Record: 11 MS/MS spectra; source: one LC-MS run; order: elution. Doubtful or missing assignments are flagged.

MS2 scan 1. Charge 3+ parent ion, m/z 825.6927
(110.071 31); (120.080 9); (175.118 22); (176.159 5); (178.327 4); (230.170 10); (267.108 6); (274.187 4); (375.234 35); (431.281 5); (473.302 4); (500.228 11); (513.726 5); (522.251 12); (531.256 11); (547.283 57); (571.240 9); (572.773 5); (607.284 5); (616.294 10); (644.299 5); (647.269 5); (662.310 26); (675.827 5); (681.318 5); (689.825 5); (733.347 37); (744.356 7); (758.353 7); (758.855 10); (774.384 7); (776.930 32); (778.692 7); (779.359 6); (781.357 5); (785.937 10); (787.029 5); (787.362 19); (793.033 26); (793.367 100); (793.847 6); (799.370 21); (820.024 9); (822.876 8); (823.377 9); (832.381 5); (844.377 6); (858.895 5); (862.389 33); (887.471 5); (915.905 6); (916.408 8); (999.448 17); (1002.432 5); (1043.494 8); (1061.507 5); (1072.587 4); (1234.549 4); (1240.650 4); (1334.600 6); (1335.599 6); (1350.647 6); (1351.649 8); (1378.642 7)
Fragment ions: none
Best candidate: none found

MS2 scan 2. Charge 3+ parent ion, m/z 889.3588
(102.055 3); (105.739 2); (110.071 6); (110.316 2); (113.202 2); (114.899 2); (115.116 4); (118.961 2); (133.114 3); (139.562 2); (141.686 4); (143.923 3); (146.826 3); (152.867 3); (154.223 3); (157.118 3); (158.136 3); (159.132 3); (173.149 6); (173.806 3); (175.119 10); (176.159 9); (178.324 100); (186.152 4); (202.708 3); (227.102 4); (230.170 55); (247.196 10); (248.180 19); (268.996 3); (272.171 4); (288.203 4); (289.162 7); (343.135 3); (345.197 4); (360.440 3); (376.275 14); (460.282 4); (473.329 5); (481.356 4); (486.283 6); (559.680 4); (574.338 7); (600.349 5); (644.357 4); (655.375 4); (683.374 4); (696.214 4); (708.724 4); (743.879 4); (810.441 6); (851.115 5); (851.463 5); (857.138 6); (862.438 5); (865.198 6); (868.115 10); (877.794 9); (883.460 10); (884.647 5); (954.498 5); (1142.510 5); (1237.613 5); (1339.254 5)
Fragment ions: none
Best candidate: no confident match

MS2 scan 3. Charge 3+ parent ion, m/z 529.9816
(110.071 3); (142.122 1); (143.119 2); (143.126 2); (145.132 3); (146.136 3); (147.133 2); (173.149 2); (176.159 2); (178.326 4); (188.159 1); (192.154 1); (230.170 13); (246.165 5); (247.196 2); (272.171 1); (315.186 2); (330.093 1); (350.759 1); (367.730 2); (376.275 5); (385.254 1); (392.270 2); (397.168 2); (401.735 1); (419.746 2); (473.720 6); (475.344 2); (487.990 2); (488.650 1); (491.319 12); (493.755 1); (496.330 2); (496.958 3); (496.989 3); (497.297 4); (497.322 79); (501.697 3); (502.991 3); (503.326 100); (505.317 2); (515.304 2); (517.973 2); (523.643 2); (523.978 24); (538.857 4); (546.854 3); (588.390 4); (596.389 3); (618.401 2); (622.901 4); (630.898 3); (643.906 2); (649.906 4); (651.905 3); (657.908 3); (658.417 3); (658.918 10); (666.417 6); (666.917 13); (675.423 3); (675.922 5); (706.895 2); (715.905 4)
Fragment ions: none
Best candidate: unidentified

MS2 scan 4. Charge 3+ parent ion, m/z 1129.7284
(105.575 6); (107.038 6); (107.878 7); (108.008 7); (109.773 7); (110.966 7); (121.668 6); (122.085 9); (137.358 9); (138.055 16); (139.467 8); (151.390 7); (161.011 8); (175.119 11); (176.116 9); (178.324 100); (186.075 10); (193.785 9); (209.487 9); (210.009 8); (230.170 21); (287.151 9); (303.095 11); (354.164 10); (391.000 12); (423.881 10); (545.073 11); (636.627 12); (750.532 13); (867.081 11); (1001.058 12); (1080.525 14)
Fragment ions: none
Best candidate: unidentified

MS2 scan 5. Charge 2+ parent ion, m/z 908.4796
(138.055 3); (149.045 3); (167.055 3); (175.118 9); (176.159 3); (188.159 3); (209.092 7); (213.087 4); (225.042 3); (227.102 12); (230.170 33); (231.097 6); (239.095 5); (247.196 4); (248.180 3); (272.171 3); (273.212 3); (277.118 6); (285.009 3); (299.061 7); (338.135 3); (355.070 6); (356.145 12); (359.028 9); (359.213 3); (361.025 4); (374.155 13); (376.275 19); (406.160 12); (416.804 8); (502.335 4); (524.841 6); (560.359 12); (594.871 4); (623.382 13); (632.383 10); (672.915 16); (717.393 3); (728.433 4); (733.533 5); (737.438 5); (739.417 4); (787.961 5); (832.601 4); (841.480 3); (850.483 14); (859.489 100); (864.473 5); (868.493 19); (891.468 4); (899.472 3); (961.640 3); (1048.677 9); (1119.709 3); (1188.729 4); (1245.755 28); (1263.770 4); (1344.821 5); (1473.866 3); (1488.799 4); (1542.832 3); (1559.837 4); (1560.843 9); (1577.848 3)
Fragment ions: int(TE-H2O) (213.09), b2-H2O (227.10), cleaved tag (230.17), int(TE) (231.10), b3-H2O (356.15), b3 (374.16), y1 (376.28), y6++ (560.36), y7-H3PO4++ (594.87), y8-H3PO4++ (623.38), y9-H3PO4++ (672.92), y2 (733.53), y10-H3PO4++ (737.44), y11-H3PO4++ (787.96), y3 (832.60), prec-H3PO4++ (859.49), prec-H2O++ (899.47), y4 (961.64), y5 (1048.68), y6 (1119.71), y7-H3PO4 (1188.73), y8-H3PO4 (1245.76), y9-H3PO4 (1344.82), y10-H3PO4 (1473.87)
Best candidate: (+42.01)-TTEVGS(+79.97)ASEVK(+229.16)K(+229.16) (0.99)

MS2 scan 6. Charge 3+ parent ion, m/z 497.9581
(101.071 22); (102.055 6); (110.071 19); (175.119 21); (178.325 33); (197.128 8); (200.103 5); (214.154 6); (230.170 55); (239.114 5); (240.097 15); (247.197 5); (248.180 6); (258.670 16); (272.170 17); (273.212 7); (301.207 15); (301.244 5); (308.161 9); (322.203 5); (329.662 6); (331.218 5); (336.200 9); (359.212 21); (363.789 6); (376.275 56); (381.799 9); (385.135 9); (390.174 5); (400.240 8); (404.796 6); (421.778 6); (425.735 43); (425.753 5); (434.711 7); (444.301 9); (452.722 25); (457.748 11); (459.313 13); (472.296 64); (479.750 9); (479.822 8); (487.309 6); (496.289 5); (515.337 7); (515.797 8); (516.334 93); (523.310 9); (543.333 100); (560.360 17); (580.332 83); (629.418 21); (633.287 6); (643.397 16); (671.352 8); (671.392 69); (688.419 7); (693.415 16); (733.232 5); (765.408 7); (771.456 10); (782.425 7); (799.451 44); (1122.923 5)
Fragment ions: Q immonium (101.07), E immonium (102.06), int(AQ) (200.10), cleaved tag (230.17), a1 (331.22), b1 (359.21), y1 (376.28), a2 (444.30), y2-CH4SO (459.31), b2 (472.30), a3 (515.34), y3-CH4SO (516.33), y2 (523.31), b3 (543.33), y3 (580.33), y4-CH4SO (629.42), a4 (643.40), b4 (671.39), y4 (693.42), a5 (771.46), b5-NH3 (782.43), b5 (799.45)
Best candidate: (+229.16)-EIAQQLGM(+15.99)K(+229.16) (0.99)

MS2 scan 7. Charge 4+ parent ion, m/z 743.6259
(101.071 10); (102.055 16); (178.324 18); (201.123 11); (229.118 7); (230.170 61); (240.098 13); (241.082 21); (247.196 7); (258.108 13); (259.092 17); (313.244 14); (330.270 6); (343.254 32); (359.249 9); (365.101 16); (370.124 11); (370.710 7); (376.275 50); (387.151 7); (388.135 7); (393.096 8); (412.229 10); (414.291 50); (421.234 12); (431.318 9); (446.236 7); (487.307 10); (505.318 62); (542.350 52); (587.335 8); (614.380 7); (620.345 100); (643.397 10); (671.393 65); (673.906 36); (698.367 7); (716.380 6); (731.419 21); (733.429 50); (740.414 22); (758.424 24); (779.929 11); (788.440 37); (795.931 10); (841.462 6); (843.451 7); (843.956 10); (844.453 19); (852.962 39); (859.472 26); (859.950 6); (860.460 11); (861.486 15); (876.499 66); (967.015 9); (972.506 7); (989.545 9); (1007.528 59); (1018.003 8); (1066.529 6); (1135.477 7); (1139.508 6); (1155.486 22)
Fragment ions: none
Best candidate: unknown

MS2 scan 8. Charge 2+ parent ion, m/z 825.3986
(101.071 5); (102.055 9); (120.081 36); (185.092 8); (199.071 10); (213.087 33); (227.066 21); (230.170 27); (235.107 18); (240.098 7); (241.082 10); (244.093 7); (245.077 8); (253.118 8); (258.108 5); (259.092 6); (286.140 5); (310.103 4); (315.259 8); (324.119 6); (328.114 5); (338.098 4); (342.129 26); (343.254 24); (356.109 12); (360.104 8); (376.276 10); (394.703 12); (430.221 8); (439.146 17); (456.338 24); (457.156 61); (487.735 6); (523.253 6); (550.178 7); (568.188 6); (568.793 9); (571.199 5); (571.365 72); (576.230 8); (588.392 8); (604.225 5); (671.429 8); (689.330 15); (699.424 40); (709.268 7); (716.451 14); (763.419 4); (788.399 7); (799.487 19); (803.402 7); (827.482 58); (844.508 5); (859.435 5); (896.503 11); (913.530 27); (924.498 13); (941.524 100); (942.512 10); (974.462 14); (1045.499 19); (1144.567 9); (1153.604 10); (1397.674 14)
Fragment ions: Q immonium (101.07), E immonium (102.06), F immonium (120.08), int(PD-CO) (185.09), int(PD) (213.09), int(DE-H2O) (227.07), cleaved tag (230.17), y2-H2O (235.11), int(DQ) (244.09), int(DE) (245.08), y2 (253.12), a1 (315.26), int(PDE-H2O) (324.12), int(PDE) (342.13), b1 (343.25), int(DED) (360.10), b2 (456.34), int(PDED) (457.16), b3 (571.37), int(PDEDF) (604.23), a4 (671.43), b4 (699.42), y6 (709.27), a5 (799.49), b5 (827.48), a6 (913.53), b6-NH3 (924.50), b6 (941.52), b8 (1153.60), b10 (1397.67)
Best candidate: (+229.16)-LLDQQNPDEDFS (0.90)

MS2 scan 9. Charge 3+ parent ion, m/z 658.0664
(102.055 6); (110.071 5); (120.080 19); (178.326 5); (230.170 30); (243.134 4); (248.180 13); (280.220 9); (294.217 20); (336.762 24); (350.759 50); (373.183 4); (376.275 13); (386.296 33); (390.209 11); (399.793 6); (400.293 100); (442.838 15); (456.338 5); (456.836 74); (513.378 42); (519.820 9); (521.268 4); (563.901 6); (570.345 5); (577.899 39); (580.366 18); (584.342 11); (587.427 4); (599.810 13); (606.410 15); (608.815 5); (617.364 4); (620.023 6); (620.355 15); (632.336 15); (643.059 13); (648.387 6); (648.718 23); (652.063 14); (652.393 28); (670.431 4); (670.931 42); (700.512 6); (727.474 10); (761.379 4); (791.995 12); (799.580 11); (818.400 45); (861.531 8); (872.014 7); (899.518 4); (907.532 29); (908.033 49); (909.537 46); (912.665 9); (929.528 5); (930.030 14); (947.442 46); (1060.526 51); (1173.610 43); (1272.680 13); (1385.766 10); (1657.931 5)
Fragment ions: none
Best candidate: unassigned

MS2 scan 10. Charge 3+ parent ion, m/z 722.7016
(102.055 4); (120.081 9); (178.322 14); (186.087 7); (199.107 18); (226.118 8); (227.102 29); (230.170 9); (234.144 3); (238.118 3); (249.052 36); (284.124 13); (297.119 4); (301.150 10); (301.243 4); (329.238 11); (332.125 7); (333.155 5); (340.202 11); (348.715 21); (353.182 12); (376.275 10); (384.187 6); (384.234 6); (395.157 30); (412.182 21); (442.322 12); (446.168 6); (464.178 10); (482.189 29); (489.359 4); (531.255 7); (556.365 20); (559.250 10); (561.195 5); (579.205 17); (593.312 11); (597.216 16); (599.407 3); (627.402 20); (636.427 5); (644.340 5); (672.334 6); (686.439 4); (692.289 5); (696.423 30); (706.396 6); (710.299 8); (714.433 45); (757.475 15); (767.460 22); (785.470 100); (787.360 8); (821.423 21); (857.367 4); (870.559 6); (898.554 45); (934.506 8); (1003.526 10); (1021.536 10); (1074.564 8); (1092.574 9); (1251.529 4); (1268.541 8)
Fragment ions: none
Best candidate: no peptide assigned

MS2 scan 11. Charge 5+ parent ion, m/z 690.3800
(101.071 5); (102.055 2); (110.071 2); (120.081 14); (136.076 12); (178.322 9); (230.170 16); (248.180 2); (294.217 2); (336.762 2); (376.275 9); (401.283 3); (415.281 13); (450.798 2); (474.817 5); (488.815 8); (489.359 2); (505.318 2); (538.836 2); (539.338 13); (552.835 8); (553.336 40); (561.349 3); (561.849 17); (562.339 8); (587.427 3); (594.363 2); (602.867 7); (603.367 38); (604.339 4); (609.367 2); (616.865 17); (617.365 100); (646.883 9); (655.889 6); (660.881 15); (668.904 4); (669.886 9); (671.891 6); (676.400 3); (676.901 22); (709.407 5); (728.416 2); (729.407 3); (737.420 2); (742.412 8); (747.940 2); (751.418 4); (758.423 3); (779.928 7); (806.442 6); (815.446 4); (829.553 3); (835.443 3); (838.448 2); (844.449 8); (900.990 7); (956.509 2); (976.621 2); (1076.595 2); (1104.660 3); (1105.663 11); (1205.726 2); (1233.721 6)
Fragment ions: none
Best candidate: no reliable match

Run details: The sample originates from Mus musculus. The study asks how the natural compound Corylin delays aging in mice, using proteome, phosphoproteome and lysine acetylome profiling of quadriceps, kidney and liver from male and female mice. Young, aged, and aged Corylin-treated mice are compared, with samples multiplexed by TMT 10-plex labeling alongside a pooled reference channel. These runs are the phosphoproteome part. Conditions of this sample: strain: C57BL/6J; material: quadriceps muscle; extract: TiO2 phosphopeptide enrichment (acetyl-lysine flow-through); sex: female; mixed groups: young, aged, aged + Corylin, pooled reference. Digested with trypsin. The measurements were made on Orbitrap Fusion Lumos.